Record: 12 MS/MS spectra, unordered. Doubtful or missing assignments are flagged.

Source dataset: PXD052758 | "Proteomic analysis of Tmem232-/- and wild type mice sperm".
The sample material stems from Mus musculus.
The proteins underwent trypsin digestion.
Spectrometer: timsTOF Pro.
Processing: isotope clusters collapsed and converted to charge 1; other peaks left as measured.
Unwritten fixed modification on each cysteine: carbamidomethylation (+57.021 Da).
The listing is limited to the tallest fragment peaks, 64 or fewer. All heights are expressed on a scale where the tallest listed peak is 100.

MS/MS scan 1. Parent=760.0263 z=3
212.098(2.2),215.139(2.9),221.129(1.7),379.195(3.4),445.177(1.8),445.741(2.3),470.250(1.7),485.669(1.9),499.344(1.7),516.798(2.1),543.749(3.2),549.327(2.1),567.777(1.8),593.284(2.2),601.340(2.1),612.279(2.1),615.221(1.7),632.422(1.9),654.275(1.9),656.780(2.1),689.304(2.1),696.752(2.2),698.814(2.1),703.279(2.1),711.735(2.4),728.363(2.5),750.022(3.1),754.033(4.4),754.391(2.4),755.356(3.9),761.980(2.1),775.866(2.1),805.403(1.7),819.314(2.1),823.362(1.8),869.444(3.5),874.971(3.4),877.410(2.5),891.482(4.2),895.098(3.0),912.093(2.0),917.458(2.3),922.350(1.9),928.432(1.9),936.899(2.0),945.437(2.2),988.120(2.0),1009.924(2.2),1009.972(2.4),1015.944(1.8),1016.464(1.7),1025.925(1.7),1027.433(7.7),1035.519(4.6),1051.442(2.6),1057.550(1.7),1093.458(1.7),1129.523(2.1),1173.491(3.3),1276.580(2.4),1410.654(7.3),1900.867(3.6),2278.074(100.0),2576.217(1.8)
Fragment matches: 379.195 y3+, 445.177 b4+, 728.363 b7+, 754.033 precursor-H2O+++, 775.866 y13++, 869.444 y7+, 917.458 y16++, 1015.944 b18++, 1173.491 b11+, 2278.074 precursor+
ID: M(ox)S(-h2o)EVLGITDDNHVLETFMTK 0.25; alternatively M(ox)SE(-h2o)VLGITDDNHVLETFMTK 0.15; alternatively none of these 0.60
The peaks do not settle the modification site.
Precursor neutral mass: 2277.057 Da

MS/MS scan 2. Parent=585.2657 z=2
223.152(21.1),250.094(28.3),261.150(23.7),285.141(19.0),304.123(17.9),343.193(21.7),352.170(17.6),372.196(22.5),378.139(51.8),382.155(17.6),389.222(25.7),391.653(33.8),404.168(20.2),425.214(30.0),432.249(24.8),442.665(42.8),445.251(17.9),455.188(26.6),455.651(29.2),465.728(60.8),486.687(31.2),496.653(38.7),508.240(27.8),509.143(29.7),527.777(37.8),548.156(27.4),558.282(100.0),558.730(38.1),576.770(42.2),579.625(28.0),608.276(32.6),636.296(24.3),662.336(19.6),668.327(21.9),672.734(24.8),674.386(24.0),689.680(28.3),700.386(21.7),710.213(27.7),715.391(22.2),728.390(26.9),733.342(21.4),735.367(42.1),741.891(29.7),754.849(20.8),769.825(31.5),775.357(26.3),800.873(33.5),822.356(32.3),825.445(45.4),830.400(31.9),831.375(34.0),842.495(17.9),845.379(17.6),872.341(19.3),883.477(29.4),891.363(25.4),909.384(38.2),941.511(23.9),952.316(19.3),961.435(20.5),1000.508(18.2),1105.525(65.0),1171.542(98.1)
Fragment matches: nothing assigned
ID: none found
Precursor neutral mass: 1168.517 Da

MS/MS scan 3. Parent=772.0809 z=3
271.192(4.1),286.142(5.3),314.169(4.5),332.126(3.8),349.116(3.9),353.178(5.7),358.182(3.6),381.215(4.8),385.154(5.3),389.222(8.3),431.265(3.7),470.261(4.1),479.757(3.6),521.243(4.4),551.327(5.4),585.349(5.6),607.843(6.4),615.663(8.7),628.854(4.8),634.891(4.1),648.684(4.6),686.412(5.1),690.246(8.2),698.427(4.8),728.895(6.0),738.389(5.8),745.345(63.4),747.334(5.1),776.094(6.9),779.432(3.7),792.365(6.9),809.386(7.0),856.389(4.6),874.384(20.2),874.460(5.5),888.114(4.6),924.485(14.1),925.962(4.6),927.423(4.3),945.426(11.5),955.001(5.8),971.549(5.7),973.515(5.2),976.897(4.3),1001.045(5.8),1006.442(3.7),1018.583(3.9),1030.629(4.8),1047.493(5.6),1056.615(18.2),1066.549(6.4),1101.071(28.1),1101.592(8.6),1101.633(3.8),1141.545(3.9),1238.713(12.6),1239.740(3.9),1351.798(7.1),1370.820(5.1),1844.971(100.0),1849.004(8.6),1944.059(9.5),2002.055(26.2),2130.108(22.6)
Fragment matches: nothing assigned
ID: not identified
Precursor neutral mass: 2313.221 Da

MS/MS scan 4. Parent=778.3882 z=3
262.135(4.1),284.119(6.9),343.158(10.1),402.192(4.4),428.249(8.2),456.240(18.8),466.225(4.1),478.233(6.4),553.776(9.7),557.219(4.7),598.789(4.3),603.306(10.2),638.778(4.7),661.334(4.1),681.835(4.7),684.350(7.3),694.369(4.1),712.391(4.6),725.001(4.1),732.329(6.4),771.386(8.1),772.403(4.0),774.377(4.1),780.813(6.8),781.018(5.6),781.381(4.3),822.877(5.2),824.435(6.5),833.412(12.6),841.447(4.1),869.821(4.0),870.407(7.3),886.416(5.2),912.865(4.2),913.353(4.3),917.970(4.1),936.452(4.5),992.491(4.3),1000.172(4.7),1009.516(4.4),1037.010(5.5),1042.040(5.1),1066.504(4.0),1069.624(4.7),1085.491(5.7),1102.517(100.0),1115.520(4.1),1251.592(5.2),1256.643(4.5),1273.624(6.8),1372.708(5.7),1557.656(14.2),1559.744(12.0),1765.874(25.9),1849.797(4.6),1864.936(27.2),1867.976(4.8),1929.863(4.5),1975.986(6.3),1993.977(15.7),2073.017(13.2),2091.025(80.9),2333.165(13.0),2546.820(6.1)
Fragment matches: 684.350 y5+, 771.386 y6+, 870.407 b8+, 886.416 y7+, 1037.010 y18-H2O++, 1251.592 y10+, 1765.874 y15+, 1864.936 y16+, 1975.986 y17-H2O+, 1993.977 y17+, 2073.017 y18-H2O+, 2091.025 y18+, 2333.165 precursor+
ID: ELPEVTNSVLHEVN(deam)SWVSHR 0.70; alternatively none of these 0.30
Precursor neutral mass: 2332.143 Da

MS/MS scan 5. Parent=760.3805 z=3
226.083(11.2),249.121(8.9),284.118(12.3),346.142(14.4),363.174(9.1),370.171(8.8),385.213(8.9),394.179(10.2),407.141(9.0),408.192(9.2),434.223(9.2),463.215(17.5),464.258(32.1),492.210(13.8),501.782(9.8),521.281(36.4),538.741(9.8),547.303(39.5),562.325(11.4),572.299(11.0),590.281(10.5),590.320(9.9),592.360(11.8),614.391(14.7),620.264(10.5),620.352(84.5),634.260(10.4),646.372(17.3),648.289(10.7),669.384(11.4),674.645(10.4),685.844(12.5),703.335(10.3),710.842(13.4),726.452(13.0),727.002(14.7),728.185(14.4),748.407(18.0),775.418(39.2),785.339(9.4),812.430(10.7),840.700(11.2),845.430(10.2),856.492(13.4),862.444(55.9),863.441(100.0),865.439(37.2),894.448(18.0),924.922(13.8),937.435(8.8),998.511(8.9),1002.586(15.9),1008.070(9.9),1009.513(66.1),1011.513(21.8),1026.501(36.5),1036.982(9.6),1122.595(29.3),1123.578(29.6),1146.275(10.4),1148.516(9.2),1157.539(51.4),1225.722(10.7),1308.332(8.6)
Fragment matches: 408.192 int YML, 434.223 y3+, 463.215 int FSEV, 464.258 b5+, 521.281 b6+, 547.303 y4+, 592.360 a7+, 620.352 b7+, 646.372 y5+, 748.407 b8+, 775.418 y6+, 845.430 b9-H2O+, 862.444 y7+, 863.441 b9+, 998.511 a10+, 1009.513 y8+, 1026.501 b10+, 1122.595 y9+, 1157.539 b11+
ID: HAAALGVQDYMLFSEVLMQR 0.99
Chemical formula: C101H159N27O29S2
From protein: Uncharacterized aarF domain-containing protein kinase 5 (Adck5, Q80V03)
Precursor neutral mass: 2278.120 Da
Residues whose order the peaks leave open: H1-L5, M18-R20

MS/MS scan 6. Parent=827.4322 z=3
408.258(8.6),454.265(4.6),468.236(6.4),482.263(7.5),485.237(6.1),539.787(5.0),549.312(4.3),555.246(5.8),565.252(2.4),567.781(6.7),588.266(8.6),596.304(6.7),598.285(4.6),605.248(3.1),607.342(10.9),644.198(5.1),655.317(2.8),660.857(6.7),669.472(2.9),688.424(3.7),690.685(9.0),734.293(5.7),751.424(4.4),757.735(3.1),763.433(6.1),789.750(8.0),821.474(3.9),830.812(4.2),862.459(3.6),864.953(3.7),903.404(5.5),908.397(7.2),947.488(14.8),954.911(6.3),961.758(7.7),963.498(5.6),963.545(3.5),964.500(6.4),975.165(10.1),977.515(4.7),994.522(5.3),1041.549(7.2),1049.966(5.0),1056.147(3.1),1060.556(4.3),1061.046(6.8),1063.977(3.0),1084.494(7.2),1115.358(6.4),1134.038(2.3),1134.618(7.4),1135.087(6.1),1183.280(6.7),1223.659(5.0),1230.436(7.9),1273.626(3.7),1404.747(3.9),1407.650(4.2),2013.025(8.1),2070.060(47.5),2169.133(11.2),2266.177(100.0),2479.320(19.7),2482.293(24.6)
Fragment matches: 454.265 int PVGSI, 468.236 b5+, 607.342 y5+, 763.433 b8-H2O+, 947.488 y8+, 963.498 y16++, 2013.025 y17+, 2070.060 y18+, 2169.133 y19+, 2266.177 y20+
ID: DVPVGSIICITVEKPQDIEAFK with a sodium ion in place of a proton (+21.982 Da); the site is not settled 0.40; alternatively none of these 0.60
Precursor neutral mass: 2479.275 Da

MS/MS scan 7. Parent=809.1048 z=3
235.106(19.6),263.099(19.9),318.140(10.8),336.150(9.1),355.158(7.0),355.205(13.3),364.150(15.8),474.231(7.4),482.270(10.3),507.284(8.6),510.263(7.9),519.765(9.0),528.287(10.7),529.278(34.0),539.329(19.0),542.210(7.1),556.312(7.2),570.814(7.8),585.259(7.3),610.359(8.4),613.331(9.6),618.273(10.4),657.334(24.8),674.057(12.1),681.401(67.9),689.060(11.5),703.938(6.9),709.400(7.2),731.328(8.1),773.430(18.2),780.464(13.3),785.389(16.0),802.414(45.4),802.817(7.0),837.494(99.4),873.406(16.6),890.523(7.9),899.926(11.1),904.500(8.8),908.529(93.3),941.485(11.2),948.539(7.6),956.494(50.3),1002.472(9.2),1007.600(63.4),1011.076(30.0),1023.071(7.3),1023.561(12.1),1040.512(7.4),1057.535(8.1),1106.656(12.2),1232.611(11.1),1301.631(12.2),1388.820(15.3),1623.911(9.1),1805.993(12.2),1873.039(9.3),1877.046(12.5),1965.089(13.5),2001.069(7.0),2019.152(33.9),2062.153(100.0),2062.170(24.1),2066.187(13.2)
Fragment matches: 235.106 a2+, 263.099 b2+, 336.150 a3+, 355.205 y3+, 364.150 b3+, 510.263 int PAAQAA, 539.329 y5+, 585.259 b6-H2O+, 610.359 y6+, 681.401 y7+, 731.328 b7+, 780.464 y8+, 837.494 y9+, 873.406 b9+, 908.529 y10+, 1002.472 b10-H2O+, 1007.600 y11+, 1023.071 y21-NH3++, 1106.656 y12+, 1301.631 b12-H2O+, 1388.820 y14-NH3+, 1623.911 y16+, 1805.993 y18-NH3+, 1877.046 y19-NH3+, 1965.089 y20+, 2062.153 y21+
ID: DFTPAAQAAFQK(carb)VVAGVAAALAHK 0.90
Chemical formula: C110H173N31O31
Precursor neutral mass: 2424.293 Da
Residues whose order the peaks leave open: D1-F2, A5-Q7, F10-K12, A20-L21, A22-K24

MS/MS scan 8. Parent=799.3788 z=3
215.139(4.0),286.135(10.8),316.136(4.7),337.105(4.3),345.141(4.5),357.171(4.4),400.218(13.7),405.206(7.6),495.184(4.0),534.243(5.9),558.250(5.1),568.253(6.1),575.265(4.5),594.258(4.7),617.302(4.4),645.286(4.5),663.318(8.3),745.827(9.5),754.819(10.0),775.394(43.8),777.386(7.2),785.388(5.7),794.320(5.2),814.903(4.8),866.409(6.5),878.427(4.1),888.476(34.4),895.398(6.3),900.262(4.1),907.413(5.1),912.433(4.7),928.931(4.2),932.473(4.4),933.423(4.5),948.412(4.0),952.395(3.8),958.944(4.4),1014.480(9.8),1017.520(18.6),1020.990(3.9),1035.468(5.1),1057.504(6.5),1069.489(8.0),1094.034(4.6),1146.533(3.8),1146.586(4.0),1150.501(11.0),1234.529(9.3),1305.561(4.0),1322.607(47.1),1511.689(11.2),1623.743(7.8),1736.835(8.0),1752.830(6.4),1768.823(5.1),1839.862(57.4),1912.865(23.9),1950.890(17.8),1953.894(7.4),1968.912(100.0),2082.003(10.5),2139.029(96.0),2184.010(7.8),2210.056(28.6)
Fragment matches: nothing assigned
ID: no peptide assigned
Precursor neutral mass: 2395.115 Da

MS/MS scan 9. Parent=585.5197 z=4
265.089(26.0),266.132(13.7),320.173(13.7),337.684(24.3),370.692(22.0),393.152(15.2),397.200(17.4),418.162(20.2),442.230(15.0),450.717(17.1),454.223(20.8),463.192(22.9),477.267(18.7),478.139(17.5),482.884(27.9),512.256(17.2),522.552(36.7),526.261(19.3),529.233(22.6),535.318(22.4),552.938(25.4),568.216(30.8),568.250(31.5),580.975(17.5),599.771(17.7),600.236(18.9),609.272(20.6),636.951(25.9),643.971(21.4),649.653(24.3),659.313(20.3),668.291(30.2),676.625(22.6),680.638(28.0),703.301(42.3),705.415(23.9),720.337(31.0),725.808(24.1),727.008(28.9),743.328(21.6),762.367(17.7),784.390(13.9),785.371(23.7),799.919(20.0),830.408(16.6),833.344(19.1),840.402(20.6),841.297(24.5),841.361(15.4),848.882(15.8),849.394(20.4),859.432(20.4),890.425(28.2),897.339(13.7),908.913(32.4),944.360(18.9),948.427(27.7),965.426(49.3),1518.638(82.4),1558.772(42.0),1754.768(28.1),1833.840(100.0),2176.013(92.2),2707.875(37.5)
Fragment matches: nothing assigned
ID: no confident match
Precursor neutral mass: 2338.050 Da

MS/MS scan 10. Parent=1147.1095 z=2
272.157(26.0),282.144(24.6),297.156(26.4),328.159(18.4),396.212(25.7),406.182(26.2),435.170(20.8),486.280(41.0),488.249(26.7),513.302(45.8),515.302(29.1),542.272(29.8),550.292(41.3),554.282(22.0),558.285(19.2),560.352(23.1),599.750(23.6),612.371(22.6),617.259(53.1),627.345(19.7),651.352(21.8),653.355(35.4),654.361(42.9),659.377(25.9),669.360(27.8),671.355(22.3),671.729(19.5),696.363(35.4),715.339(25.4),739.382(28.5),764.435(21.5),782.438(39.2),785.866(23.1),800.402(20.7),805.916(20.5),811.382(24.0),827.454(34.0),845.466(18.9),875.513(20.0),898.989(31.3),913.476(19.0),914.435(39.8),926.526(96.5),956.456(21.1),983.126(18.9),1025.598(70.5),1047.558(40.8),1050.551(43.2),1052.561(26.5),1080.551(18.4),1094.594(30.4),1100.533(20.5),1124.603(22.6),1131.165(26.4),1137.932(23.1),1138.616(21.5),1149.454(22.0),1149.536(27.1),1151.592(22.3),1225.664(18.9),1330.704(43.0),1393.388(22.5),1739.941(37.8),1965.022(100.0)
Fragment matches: 272.157 b3+, 297.156 int PAQ, 396.212 y3+, 513.302 b5+, 554.282 y5+, 653.355 b7-H2O+, 827.454 b9+, 926.526 b10+, 1025.598 b11+, 1050.551 y10+, 1225.664 b13-H2O+, 1330.704 b14+, 1739.941 b18+
ID: ISALQSAGVVVSMSPAQLGTTIY 0.90
Chemical formula: C101H169N25O33S
From protein: Succinate--CoA ligase [ADP/GDP-forming] subunit alpha, mitochondrial (Suclg1, Q9WUM5)
Precursor neutral mass: 2292.204 Da
Residues whose order the peaks leave open: I1-A3, L4-Q5, S6-V9, S12-M13, P15-L18, G19-T20, T21-Y23

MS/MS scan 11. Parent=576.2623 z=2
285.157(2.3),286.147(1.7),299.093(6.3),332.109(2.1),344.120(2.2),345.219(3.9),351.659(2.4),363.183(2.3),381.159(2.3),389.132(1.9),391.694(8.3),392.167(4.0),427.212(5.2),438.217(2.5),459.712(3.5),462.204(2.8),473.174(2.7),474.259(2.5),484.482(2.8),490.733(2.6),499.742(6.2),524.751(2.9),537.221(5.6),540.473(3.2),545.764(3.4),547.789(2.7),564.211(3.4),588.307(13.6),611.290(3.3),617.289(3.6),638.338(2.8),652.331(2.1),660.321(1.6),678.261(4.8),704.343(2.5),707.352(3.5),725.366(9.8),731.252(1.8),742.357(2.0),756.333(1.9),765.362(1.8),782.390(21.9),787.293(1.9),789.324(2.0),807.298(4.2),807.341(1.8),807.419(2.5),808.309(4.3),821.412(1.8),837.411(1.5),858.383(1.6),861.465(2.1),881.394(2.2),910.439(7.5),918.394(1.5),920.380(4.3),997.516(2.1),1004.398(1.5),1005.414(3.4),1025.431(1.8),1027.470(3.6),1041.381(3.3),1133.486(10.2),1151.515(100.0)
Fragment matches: 299.093 b4+, 345.219 y3+, 363.183 y6++, 391.694 y7++, 427.212 y8++, 474.259 y4+, 490.733 y10-NH3++, 564.211 b7+, 588.307 y5+, 678.261 b8+, 707.352 y6-H2O+, 725.366 y6+, 765.362 y7-NH3+, 782.390 y7+, 807.298 b9+, 808.309 b9+ isotope, 910.439 y9+, 920.380 b10+, 1151.515 precursor+
ID: GN(-nh3)SGAGHNEIGR 0.65; alternatively none of these 0.35
Precursor neutral mass: 1150.510 Da

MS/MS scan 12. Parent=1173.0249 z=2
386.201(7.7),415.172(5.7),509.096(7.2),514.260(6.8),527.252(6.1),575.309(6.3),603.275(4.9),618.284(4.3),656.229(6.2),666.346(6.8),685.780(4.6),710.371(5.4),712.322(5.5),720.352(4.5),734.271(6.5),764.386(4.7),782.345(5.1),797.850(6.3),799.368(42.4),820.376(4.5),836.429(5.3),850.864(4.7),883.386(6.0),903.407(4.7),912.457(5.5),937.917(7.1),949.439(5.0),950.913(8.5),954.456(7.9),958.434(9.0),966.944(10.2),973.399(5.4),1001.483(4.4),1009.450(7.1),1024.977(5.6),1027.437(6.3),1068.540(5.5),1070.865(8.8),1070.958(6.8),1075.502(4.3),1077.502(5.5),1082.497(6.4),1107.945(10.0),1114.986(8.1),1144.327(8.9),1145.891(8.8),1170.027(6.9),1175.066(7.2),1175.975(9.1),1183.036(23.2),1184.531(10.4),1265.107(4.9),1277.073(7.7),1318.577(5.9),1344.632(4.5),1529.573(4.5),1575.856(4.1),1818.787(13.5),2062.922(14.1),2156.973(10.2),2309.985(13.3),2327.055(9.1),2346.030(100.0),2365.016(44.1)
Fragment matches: 527.252 y4+, 712.322 y6+, 782.345 y7-NH3+, 799.368 y7+, 883.386 b8+, 912.457 y8+, 1082.497 b20++, 1818.787 b17+, 2062.922 b19+, 2156.973 y19+
ID: TSPDNRPDDFSNSISQGIMTY 0.85; alternatively none of these 0.15
Chemical formula: C98H149N27O38S
From protein: A-kinase anchor protein 3 (Akap3, O88987)
Precursor neutral mass: 2344.035 Da
Residues whose order the peaks leave open: T1-S2, P3-D8, D9-S13, Q16-G17, I18-M19